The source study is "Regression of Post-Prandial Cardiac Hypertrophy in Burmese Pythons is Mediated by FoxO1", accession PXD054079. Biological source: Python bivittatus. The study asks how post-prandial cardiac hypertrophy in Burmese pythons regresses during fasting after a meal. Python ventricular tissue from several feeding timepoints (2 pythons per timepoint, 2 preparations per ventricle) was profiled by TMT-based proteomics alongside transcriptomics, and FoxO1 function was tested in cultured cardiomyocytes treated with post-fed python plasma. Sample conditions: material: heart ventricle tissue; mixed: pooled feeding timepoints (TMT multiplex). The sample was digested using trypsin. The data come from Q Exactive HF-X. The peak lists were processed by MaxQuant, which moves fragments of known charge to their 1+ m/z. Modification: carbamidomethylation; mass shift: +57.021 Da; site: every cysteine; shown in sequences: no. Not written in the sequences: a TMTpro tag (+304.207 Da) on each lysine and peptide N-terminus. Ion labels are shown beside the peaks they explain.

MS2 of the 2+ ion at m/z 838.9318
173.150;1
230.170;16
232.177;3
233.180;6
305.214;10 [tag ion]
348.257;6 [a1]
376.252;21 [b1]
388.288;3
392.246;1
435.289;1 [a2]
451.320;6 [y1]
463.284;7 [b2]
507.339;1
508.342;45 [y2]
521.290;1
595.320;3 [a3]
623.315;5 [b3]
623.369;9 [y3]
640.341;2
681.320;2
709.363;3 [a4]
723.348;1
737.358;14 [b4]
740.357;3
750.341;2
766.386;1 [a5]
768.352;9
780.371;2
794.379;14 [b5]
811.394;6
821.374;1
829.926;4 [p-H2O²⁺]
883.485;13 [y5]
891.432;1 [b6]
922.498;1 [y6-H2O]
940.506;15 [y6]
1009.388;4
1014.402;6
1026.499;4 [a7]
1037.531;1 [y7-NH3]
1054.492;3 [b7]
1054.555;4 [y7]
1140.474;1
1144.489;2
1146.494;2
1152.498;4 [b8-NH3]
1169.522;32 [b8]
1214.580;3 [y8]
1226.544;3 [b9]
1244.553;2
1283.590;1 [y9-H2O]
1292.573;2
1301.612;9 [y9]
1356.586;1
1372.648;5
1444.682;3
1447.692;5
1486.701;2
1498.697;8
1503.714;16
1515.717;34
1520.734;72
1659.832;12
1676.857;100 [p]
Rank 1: ASCNGPYDGK (very high, 99%)
Molecular formula: C59[13C]14H115N15[15N]4O23S
Monoisotopic mass: 1675.8485 Da
Precursor error: +0.3 ppm
Matched intensity: 59%
Bonds covered: 9 of 9
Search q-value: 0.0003
Protein match: Glyoxalase domain-containing protein 4 (GLOD4, A0A9F2WKH8)
Residues the ladder does not order: none